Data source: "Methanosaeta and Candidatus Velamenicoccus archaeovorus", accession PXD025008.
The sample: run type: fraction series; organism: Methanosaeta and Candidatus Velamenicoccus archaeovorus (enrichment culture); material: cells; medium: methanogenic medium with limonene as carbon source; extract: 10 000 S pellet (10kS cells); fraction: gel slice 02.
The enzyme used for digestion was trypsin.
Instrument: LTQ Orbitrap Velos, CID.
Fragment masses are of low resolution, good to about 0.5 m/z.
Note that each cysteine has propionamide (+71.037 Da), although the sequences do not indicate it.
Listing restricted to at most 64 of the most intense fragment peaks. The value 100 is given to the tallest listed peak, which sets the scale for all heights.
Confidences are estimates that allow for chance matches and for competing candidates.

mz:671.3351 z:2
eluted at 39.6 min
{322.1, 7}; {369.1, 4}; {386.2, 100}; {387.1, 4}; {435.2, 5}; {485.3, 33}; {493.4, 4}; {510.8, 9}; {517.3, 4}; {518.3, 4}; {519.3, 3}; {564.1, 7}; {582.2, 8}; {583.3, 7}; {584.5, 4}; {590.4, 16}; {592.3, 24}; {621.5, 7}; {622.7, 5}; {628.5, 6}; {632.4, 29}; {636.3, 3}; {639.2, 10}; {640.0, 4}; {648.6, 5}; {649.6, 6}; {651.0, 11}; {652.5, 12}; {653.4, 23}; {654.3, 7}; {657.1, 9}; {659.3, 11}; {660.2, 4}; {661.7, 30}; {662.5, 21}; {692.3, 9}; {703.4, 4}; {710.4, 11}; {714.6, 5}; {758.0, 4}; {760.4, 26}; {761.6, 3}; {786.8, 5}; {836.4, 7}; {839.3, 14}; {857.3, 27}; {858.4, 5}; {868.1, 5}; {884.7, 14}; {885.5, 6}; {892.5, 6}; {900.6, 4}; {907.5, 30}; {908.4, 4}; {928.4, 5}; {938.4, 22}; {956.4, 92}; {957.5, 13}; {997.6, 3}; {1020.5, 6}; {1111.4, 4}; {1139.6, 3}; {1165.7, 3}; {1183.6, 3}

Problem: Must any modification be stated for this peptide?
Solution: Yes, oxidation on M5.

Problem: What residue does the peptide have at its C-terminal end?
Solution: Arginine [R].

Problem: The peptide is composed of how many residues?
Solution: Residue count: 12.

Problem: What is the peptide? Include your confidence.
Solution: SAYIM[+15.9949]GAFVPNR
Confidence: secure, 99%
Could also be: -

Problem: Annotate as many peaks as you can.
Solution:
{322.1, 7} b(3); {369.1, 4} y(3)-NH3; {386.2, 100} y(3); {387.1, 4} y(3) iso1; {435.2, 5} b(4); {485.3, 33} y(4); {493.4, 4} ?; {510.8, 9} y(9)²⁺; {517.3, 4} ?; {518.3, 4} ?; {519.3, 3} ?; {564.1, 7} ?; {582.2, 8} b(5); {583.3, 7} ?; {584.5, 4} ?; {590.4, 16} ?; {592.3, 24} y(10)²⁺; {621.5, 7} ?; {622.7, 5} ?; {628.5, 6} ?; {632.4, 29} y(5); {636.3, 3} ?; {639.2, 10} b(6); {640.0, 4} b(6) iso1; {648.6, 5} ?; {649.6, 6} ?; {651.0, 11} ?; {652.5, 12} ?; {653.4, 23} ?; {654.3, 7} ?; {657.1, 9} ?; {659.3, 11} ?; {660.2, 4} ?; {661.7, 30} ?; {662.5, 21} ?; {692.3, 9} b(7)-H2O; {703.4, 4} y(6); {710.4, 11} b(7); {714.6, 5} ?; {758.0, 4} ?; {760.4, 26} y(7); {761.6, 3} y(7) iso1; {786.8, 5} ?; {836.4, 7} ?; {839.3, 14} b(8)-H2O; {857.3, 27} b(8); {858.4, 5} b(8) iso1; {868.1, 5} ?; {884.7, 14} ?; {885.5, 6} ?; {892.5, 6} ?; {900.6, 4} ?; {907.5, 30} y(8); {908.4, 4} y(8) iso1; {928.4, 5} a(9); {938.4, 22} b(9)-H2O; {956.4, 92} b(9); {957.5, 13} b(9) iso1; {997.6, 3} ?; {1020.5, 6} y(9); {1111.4, 4} ?; {1139.6, 3} ?; {1165.7, 3} ?; {1183.6, 3} y(10)

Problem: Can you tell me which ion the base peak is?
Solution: m/z 386.2: y(3), the last 3 residues (PNR), charge 1+.

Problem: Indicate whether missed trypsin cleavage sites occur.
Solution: Zero.

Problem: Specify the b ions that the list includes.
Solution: b3, b4, b5, b6, b7, b8 and b9.